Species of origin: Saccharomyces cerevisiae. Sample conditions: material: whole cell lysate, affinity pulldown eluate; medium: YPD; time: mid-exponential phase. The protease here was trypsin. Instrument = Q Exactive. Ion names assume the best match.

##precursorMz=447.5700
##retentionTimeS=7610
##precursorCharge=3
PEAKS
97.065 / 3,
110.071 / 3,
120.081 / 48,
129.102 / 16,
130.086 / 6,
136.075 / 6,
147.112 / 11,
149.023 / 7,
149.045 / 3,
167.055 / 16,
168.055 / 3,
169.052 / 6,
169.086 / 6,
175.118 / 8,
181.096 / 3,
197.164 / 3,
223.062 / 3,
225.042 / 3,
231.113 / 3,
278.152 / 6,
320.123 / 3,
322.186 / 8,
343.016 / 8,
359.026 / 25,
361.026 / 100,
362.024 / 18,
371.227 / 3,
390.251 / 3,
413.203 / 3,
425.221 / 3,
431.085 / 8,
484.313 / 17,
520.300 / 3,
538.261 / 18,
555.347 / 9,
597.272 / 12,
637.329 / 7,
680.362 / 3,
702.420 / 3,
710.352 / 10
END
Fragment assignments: 147.112 -> y1, 278.152 -> y2, 425.221 -> y3, 597.272 -> y5, 710.352 -> y6, 371.227 -> b3, 484.313 -> b4, 129.102 -> y1-H2O, 130.086 -> y1-NH3, 320.123 -> internal GDF, 120.081 -> imm. F
Possible sequences:
- KLEIM(ox)LGDFMK (prob. 99%)
Modified residues: oxidation on M5
Error: +0.1 ppm
Explained intensity: 32%
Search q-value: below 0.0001
Source protein: Dimethyladenosine transferase (DIM1, P41819)